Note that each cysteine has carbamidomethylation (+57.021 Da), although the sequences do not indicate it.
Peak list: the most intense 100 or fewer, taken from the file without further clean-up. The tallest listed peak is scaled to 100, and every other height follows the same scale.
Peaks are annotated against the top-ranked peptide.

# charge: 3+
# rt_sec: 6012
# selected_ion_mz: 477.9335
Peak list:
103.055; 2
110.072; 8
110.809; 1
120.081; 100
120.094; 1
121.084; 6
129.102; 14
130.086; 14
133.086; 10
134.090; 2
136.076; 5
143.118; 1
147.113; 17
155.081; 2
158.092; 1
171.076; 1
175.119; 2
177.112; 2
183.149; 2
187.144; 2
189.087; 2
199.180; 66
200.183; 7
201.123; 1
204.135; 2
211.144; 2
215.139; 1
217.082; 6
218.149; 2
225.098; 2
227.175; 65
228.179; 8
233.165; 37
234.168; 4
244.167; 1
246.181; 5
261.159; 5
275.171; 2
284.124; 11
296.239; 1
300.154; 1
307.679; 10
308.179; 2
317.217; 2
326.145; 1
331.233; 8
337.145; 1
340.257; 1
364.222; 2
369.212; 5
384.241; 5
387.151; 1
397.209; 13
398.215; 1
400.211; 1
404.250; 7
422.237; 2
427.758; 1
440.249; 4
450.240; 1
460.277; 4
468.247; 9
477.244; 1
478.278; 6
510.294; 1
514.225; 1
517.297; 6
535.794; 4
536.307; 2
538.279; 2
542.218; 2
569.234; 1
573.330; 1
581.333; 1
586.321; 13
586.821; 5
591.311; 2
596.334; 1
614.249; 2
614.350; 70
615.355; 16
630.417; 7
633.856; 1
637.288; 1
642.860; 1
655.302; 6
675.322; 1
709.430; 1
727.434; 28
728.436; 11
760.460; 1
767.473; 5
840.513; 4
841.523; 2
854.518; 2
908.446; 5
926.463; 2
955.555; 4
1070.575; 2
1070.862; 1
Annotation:
  147.113 y1 +K
  246.181 y2 +V
  317.217 y3 +A
  404.250 y4 +S
  630.417 y6 +LL
  767.473 y7 +H
  384.241 y7(2+)
  427.758 y8(2+) +S
  955.555 y9 +T
  1070.575 y10 +D
  535.794 y10(2+)
  586.321 y11(2+) +T
  642.860 y12(2+) +L
  261.159 b2 +FL
  129.102 y1-H2O
  130.086 y1-NH3
  633.856 y12-H2O(2+)
  233.165 a2
  326.145 internal TSH
  110.072 immonium H
  120.081 immonium F
  121.084 immonium F isotope
  234.168 a2 isotope
  586.821 y11(2+) isotope
Assignment: FLTDTSHLLSAVK
Certainty: confident, 99%
PTMs: none
Chemical formula: C65H106N16O20
Theoretical neutral mass: 1430.7769 Da
Precursor error: +1.2 ppm
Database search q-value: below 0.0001
From protein: Nesprin-2 (SYNE2, Q8WXH0)
Location: 5715-5727
Order taken from the database: none

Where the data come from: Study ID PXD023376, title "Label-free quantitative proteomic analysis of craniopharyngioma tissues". Derived from Homo sapiens. Conditions of this sample: material: tumor tissue; clinical group: adamantinomatous craniopharyngioma. Enzyme used for proteolysis: trypsin. Data were collected with HCD fragmentation on Q Exactive Plus.